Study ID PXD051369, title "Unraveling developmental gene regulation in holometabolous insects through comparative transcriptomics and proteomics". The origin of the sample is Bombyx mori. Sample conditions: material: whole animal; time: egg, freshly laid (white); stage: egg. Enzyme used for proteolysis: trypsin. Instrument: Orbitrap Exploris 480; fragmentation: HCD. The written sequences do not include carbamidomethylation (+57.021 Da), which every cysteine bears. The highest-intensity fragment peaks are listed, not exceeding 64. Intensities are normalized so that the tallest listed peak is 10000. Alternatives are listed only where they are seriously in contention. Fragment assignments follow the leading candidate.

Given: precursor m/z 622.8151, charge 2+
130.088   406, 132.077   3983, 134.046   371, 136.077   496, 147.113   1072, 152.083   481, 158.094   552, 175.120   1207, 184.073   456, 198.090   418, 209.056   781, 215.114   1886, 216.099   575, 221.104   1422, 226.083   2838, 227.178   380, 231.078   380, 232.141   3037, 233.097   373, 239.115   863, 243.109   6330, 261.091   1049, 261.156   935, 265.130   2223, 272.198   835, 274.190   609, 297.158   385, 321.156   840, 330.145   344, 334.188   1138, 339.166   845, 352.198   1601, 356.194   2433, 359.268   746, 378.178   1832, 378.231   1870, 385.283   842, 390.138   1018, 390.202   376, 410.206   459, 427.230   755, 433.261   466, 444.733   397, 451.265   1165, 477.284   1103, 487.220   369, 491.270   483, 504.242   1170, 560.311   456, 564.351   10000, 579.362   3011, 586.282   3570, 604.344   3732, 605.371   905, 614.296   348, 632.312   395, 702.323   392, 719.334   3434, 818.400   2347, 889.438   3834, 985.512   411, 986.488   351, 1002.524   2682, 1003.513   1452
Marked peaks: y1 at 147.11 | y2 at 261.16 | y3 at 390.20 | y4 at 504.24 | y6 at 719.33 | y7 at 818.40 | y8 at 889.44 | y9 at 1002.52 | b2 at 243.11 | b3 at 356.19 | b4 at 427.23 | y1-NH3 at 130.09 | y4-NH3 at 487.22 | b2-NH3 at 226.08 | b3-NH3 at 339.17 | b4-NH3 at 410.21 | a2 at 215.11
Leading candidate: NQLAVSQNENK (99%)
PTMs: none; Formula: C50H85N17O20; Calculated monoisotopic mass: 1243.6157 Da; Backbone bonds with an ion: 8 of 10; Order taken from the database: N1-Q2, S6-Q7